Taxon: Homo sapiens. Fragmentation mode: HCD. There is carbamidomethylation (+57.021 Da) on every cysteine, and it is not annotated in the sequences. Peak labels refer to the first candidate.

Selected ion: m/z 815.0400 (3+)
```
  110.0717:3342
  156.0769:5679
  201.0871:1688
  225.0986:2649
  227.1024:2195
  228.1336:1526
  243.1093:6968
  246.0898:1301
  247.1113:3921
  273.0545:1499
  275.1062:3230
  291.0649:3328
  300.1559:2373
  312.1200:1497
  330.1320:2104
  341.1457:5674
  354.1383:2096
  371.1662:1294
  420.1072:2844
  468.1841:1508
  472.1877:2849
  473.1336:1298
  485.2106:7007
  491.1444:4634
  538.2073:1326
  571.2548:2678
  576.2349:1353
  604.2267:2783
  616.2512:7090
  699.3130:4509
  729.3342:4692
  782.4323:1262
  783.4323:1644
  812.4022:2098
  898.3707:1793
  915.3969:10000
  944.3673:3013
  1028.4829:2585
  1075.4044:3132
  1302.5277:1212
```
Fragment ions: imm. H (110.0717), y1+ (156.0769), EA internal (201.0871), y2-H2O+ (225.0986), PE internal (227.1024), VQ internal (228.1336), y2+ (243.1093), MN internal (246.0898), LGE internal (300.1559), EEA-H2O internal (312.1200), EEA internal (330.1320), y3-NH3+ (354.1383), y3+ (371.1662), y4-NH3+ (468.1841), y4+ (485.2106), y5+ (616.2512), y6+ (729.3342), y8-NH3+ (898.3707), y8+ (915.3969), b8+ (944.3673), y9+ (1028.4829), b9+ (1075.4044), b11+ (1302.5277)
Hits:
#1 ICEEAPEN[Deamidated]MVQLLGELMNQSH, probable
Mods: deamidation on N8
Chemical formula: C101H163N27O37S3
Explained intensity: 62%
Backbone bonds with an ion: 11 of 20
Species: Homo sapiens